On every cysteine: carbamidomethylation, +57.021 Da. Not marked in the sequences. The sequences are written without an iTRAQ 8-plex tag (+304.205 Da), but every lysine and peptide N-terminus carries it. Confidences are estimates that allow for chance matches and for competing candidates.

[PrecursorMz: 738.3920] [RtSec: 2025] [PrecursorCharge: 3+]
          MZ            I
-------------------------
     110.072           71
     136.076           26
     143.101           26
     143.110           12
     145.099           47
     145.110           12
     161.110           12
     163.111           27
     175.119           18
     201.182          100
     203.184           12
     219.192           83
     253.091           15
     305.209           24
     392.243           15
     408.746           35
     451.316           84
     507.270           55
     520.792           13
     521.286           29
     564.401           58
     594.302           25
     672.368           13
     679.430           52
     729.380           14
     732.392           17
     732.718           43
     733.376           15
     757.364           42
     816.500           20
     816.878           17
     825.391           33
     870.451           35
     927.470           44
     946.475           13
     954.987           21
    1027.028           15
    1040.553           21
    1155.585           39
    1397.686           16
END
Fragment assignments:
mz,ion
110.072,imm H
136.076,imm Y
253.091,internal HD
305.209,tag ion
392.243,b1
408.746,y4^2+
451.316,y1
507.270,b2
520.792,y6-18^2+
521.286,y6-17^2+
564.401,y2
594.302,b3
672.368,y9^2+
679.430,y3
732.392,p-18^3+
732.718,p-17^3+
757.364,b4
816.878,b12-17^2+
825.391,b12^2+
870.451,b5
927.470,b6
1040.553,b7
1155.585,b8
1397.686,b10
Leading candidate: SDSYLGLDQNHDIK
Match confidence: high
Formula: C82[13C]14H153N25[15N]2O32 | Precursor mass error: -2.0 ppm | Matched intensity: 65% | Protein match: Translocation protein SEC63-like (C7M84_007788, A0A423TB76) | Position in protein: 878-891

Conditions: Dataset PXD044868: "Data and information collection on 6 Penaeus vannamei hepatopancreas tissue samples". Taxonomy: Penaeus vannamei. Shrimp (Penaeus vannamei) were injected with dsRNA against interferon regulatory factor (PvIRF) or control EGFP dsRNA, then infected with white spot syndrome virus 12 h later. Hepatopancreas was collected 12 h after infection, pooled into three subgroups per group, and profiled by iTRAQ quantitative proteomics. Conditions of this sample: material: hepatopancreas; treatment: white spot syndrome virus infection; time: 12 h post infection. Enzyme used for proteolysis: trypsin. Instrument of acquisition: Q Exactive HF.